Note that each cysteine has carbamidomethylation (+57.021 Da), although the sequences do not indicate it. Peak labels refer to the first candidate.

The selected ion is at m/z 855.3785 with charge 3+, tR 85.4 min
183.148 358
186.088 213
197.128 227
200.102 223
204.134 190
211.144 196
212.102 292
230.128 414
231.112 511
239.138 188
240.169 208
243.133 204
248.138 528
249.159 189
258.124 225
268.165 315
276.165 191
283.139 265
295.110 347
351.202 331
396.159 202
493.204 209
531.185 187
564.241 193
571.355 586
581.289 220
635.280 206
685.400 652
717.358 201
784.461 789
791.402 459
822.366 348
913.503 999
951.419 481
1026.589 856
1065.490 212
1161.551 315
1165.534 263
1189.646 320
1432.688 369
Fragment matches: 276.165 [y2 +TR] | 571.355 [y5 +PVV] | 685.400 [y6 +N] | 784.461 [y7 +V] | 913.503 [y8 +E] | 1026.589 [y9 +L] | 1189.646 [y10 +Y] | 295.110 [b2 +M[Oxidation]F] | 396.159 [b3 +T] | 231.112 [b2-CH4SO]
Proposed peptide: M[Oxidation]FTCFDNEDAQYLEVNPVVTR
Confidence: 0.90
Alternative assignments: n/a
Modified residues: oxidation on M1 | Monoisotopic mass: 2563.1359 Da | Precursor mass error: -8.7 ppm | Cleavages seen: 9 of 20 | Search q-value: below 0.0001 | Source protein: ATP-citrate lyase, beta subunit (aclB, A0A0K2G827) | Location: 175-195 | Taxon: Nitrospira moscoviensis | Stretches of unproven order: M1-F2, C4-Q11, P17-V19, T20-R21

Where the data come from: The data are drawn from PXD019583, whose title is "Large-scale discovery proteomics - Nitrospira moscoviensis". Taxonomy: Nitrospira moscoviensis. Digestion was done with trypsin. Measured on Q Exactive.